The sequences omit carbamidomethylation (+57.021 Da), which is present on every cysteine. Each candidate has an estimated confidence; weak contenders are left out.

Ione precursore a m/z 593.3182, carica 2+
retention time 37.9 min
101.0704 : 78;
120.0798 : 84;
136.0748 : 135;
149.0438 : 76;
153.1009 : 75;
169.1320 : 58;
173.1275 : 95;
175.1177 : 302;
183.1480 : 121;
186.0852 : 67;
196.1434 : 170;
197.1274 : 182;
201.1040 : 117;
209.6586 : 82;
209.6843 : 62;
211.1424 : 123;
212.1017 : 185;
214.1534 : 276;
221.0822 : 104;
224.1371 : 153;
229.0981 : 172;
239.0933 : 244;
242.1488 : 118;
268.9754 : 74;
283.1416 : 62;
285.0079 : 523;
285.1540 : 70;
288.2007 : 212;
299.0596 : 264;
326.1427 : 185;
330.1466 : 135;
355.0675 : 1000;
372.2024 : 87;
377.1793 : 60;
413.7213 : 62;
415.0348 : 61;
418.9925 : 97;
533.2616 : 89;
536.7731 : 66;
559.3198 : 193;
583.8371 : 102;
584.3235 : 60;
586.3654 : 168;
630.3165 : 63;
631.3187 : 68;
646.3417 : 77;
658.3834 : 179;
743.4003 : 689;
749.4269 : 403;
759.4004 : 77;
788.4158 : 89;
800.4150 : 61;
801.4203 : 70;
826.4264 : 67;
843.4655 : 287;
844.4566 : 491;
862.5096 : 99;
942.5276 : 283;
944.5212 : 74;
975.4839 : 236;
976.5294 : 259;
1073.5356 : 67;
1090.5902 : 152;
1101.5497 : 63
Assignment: LPMTPLTDAAR - 85%
Modifications: none
Theoretical neutral mass: 1184.6223 Da
Mass error: -0.4 ppm
Share of listed intensity explained: 24%
Measured neutral mass: 1184.622 Da
Residues whose order the peaks leave open: T7-A10
Ion assignments:
- 175.1177: y1+
- 183.1480: a2+
- 211.1424: b2+
- 330.1466: internal PMT
- 372.2024: y7++
- 413.7213: y8-H2O++
- 533.2616: y5+
- 536.7731: y10++
- 646.3417: y6+
- 743.4003: y7+
- 826.4264: y8-H2O+
- 844.4566: y8+
- 975.4839: y9+

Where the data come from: Peptides were generated by digestion with trypsin. The spectra were recorded on Q Exactive HF-X.